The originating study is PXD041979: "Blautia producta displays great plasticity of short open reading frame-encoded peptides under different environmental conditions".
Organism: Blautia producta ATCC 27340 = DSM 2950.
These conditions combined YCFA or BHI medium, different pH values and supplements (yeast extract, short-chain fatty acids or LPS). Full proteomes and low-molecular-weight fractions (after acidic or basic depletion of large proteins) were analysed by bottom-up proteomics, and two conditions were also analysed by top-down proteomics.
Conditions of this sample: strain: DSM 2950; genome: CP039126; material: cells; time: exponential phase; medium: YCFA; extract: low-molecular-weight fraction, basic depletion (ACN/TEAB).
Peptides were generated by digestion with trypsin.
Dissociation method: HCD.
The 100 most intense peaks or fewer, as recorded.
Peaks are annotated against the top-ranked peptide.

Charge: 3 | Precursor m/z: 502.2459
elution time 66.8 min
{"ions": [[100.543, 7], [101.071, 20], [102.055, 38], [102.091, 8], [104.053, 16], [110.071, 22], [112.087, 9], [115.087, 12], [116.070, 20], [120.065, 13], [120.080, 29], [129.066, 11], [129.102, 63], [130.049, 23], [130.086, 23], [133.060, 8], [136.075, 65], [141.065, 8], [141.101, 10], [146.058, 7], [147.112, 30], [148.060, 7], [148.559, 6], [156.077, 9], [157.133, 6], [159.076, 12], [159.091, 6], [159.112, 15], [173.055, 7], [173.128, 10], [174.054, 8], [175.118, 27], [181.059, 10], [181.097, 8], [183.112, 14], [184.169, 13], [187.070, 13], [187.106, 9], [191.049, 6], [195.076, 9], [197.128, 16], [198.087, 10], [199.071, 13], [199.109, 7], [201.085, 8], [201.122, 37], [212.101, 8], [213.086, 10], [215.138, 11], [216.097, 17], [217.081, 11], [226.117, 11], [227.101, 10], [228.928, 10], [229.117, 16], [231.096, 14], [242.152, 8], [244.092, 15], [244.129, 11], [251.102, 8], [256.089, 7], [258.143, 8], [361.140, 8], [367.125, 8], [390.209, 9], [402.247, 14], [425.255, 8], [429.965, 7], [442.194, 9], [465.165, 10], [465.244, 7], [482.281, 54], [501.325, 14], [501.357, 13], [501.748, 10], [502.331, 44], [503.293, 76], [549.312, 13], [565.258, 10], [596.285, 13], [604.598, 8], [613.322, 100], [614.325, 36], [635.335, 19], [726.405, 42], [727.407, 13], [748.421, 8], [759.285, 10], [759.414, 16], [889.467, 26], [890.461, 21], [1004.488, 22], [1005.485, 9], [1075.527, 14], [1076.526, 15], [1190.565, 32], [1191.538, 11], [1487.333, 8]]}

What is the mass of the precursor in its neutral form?
The m/z less the proton mass (1.00728), all multiplied by 3, is 1503.716 Da.

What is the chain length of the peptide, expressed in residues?
13 residues in total.

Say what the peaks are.
101.07 -> imm(Q) | 104.05 -> imm(M) | 110.07 -> imm(H) | 112.09 -> imm(R-NH3) | 136.08 -> imm(Y) | 159.11 -> a2 | 175.12 -> y1 | 187.11 -> b2 | 425.26 -> y3 | 482.28 -> y4 | 613.32 -> y5 | 614.33 -> y5 isotope | 726.41 -> y6 | 727.41 -> y6 isotope | 889.47 -> y7 | 1004.49 -> y8 | 1005.49 -> y8 isotope | 1075.53 -> y9 | 1076.53 -> y9 isotope | 1190.57 -> y10

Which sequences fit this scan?
VSQDADYIMGHLR (prob. 0.99)

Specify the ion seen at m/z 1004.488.
The ion observed at m/z 1004.488 is y8. It represents the last 8 residues (DYIMGHLR), charge 1+.

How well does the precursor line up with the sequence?
With a calculated m/z of 502.2453, the error comes to +1.2 ppm.

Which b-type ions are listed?
b2.